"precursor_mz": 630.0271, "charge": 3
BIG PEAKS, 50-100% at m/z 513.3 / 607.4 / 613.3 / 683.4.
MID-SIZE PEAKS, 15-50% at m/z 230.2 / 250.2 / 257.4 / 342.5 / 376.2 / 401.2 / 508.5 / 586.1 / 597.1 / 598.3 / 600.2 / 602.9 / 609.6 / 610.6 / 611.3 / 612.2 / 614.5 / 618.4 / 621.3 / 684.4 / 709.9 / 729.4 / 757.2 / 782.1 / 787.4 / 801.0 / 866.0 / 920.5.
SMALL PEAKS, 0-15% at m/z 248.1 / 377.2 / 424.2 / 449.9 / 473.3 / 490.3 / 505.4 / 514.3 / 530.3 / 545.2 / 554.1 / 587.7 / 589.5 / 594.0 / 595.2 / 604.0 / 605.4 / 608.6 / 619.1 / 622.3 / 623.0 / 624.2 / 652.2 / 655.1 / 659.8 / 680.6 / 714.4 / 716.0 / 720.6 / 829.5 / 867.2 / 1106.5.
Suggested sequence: [TMT6plex]-IFVNGC[Carbamidomethyl]WVGIHK[TMT6plex]
Posterior probability: 0.99
Error: -0.0 ppm
Explained intensity: 22%
Bond coverage: 6 of 11
Neutral mass: 1887.059 Da
Residues whose order the peaks leave open: I1-F2, V3-C6, G9-I10
Fragment annotation: 376.2 [y1], 377.2 [y1 13C], 490.3 [b2], 513.3 [y2], 514.3 [y2 13C], 624.2 [precursor-H2O³⁺], 683.4 [y4], 684.4 [y4 13C], 757.2 [b11²⁺], 920.5 [b6], 1106.5 [b7]

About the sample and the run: The material is from Homo sapiens. Digestion protease: trypsin. Acquisition details: instrument Orbitrap Fusion, fragmentation CID. Fragment tolerance: 0.5 m/z.